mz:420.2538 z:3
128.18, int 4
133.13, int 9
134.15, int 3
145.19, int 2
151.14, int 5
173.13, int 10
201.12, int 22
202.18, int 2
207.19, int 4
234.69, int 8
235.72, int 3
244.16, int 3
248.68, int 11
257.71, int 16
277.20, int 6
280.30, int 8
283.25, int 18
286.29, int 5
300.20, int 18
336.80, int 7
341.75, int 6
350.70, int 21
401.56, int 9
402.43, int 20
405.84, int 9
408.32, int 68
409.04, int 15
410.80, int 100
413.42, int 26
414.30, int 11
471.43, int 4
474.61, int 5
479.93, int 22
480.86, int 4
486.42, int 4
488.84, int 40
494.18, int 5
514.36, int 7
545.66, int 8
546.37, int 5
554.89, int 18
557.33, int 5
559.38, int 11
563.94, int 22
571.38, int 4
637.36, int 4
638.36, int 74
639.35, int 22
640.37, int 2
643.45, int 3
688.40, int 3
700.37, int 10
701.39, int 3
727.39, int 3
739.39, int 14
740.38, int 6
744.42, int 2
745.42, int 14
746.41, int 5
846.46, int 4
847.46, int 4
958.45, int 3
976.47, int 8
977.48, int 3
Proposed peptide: R(+6.02)HLTGEFEK(+4.03)K(+4.03)
Posterior probability: 99%
PTMs: a heavy SILAC label on R1, a SILAC label on K9 and a SILAC label on K10; Chemical formula: C49[13C]6H81[2H]8N17O16; Calculated mass: 1257.7377 Da; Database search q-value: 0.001; From protein: GTP-binding nuclear protein Ran (RAN, P62826); Measured neutral mass: 1257.740 Da; Order taken from the database: R1-H2
Ion assignments:
128.18, int 4 n/a
133.13, int 9 y1-H2O
134.15, int 3 n/a
145.19, int 2 n/a
151.14, int 5 y1
173.13, int 10 n/a
201.12, int 22 n/a
202.18, int 2 n/a
207.19, int 4 n/a
234.69, int 8 n/a
235.72, int 3 n/a
244.16, int 3 n/a
248.68, int 11 n/a
257.71, int 16 b4++
277.20, int 6 n/a
280.30, int 8 y4++
283.25, int 18 y2
286.29, int 5 b5++
300.20, int 18 b2
336.80, int 7 n/a
341.75, int 6 n/a
350.70, int 21 b6++
401.56, int 9 n/a
402.43, int 20 n/a
405.84, int 9 n/a
408.32, int 68 n/a
409.04, int 15 n/a
410.80, int 100 n/a
413.42, int 26 n/a
414.30, int 11 n/a
471.43, int 4 n/a
474.61, int 5 n/a
479.93, int 22 b8-H2O++
480.86, int 4 n/a
486.42, int 4 n/a
488.84, int 40 b8++
494.18, int 5 n/a
514.36, int 7 b4
545.66, int 8 n/a
546.37, int 5 n/a
554.89, int 18 b9++
557.33, int 5 n/a
559.38, int 11 y4
563.94, int 22 n/a
571.38, int 4 b5
637.36, int 4 n/a
638.36, int 74 n/a
639.35, int 22 n/a
640.37, int 2 n/a
643.45, int 3 n/a
688.40, int 3 y5
700.37, int 10 b6
701.39, int 3 b6 M+1
727.39, int 3 y6-H2O
739.39, int 14 n/a
740.38, int 6 n/a
744.42, int 2 n/a
745.42, int 14 y6
746.41, int 5 y6 M+1
846.46, int 4 y7
847.46, int 4 b7
958.45, int 3 b8-H2O
976.47, int 8 b8
977.48, int 3 b8 M+1

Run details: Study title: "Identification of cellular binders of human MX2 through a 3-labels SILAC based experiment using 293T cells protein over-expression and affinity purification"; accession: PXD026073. The biological source of the sample is Homo sapiens. Sample details: strain: 293T; material: cell lysate; extract: streptavidin affinity purification. Proteins were subjected to digestion with trypsin. Acquired on LTQ Orbitrap Velos. Fragment tolerance: 0.5 m/z.